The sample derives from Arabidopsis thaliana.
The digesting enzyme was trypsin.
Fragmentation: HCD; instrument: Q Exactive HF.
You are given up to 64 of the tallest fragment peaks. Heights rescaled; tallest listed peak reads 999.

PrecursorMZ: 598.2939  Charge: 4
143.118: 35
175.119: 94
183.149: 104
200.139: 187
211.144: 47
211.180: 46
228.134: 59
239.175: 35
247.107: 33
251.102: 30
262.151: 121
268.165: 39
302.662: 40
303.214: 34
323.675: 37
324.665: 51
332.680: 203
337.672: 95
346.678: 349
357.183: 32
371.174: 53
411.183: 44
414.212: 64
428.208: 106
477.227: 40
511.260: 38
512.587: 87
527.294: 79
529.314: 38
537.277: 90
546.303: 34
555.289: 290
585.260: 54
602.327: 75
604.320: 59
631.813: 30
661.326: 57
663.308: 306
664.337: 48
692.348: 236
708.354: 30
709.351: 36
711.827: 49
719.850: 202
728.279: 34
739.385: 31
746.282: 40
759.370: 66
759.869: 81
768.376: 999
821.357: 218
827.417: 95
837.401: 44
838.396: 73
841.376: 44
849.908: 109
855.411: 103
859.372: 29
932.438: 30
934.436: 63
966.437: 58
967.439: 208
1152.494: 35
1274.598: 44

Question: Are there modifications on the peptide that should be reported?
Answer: None.

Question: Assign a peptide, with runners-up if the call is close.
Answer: REAPTHYPLGVSEFSDRGESR [near certain]

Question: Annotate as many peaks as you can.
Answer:
175.119: y(1)
183.149: internal PL-CO
211.144: internal PL
262.151: y(2)
268.165: internal PLG
302.662: y(5)^2
337.672: b(6)-H2O^2
346.678: b(6)^2
428.208: b(7)^2
477.227: y(8)^2
512.587: y(14)^3
527.294: a(5)
537.277: b(5)-H2O
555.289: b(5)
585.260: y(10)^2
604.320: y(5)
663.308: y(12)^2
692.348: b(6)
719.850: y(13)^2
759.370: y(14)-H2O^2
759.869: y(14)-NH3^2
768.376: y(14)^2
827.417: a(7)
837.401: b(7)-H2O
849.908: y(15)^2
855.411: b(7)
1152.494: y(10)-NH3

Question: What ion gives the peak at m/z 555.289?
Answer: That's b(5) at m/z 555.289, in other words the first 5 residues (REAPT), charge 1+.

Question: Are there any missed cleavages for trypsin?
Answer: 2, located after R1 and R17.